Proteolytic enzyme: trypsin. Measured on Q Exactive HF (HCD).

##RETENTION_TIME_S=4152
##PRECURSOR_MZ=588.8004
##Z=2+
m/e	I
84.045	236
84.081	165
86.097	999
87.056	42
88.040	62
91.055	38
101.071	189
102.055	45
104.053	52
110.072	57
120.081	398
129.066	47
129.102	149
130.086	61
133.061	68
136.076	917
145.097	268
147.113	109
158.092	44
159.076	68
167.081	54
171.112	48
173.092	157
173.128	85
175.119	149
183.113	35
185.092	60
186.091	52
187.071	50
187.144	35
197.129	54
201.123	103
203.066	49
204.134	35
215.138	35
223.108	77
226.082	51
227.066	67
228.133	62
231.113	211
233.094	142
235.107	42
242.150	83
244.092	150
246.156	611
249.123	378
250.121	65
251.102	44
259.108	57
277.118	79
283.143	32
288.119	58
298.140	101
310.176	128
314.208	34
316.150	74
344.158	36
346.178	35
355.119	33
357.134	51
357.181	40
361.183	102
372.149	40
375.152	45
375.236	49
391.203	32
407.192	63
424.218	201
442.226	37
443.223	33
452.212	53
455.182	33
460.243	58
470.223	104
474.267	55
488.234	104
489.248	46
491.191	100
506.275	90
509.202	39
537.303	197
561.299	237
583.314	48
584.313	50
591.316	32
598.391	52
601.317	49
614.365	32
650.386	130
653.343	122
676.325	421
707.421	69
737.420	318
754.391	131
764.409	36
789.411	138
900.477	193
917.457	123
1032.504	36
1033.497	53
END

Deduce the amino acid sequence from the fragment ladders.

The precursor appears at m/z 588.8004 with charge 2+; its neutral mass is 1175.586 Da.

Series: y; read from: C-terminus; start: water plus a proton (19.018):
y1 147.113: +128.095 = K
y2 310.176: +163.063 = Y
y3 424.218: +114.042 = N
y4 537.303: +113.085 = L/I
y5 650.386: +113.083 = L/I
y6 737.420: +87.034 = S
y7 900.477: +163.057 = Y
Between the last y ion and the whole peptide (MH+): 276.12 = tentatively E + F, order unknown

These singly charged ions give only part of the sequence: <276.12>YSLLNYK. Each L may be isoleucine.

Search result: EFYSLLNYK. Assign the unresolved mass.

Gap 276.12 -> EF (276.111)
Whole peptide: calculated 1175.586 Da, measured 1175.586.

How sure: 99%
Fragment annotation:
86.097 imm(L/I)
136.076 imm(Y)
120.081 imm(F)
249.123 a_2
737.420 y_6
84.045 imm(E-H2O)
424.218 y_3
537.303 y_4
900.477 y_7
84.081 imm(K-NH3)
129.102 y_1-H2O
650.386 y_5
310.176 y_2
147.113 y_1
277.118 b_2
407.192 y_3-NH3
130.086 y_1-NH3
259.108 b_2-H2O
102.055 a_1
87.056 imm(N)
509.202 b_4-H2O
314.208 int(SLL)
Likely interfering peptide: TADSLLQDQIDSLDAR [z=3] - b_2 173.092, y_1 175.119, y_2 246.156, b_3 288.119, y_3 361.183, b_4 375.152, y_4 474.267, b_5 488.234, y_5 561.299, b_6 601.317, y_6 676.325, y_7 789.411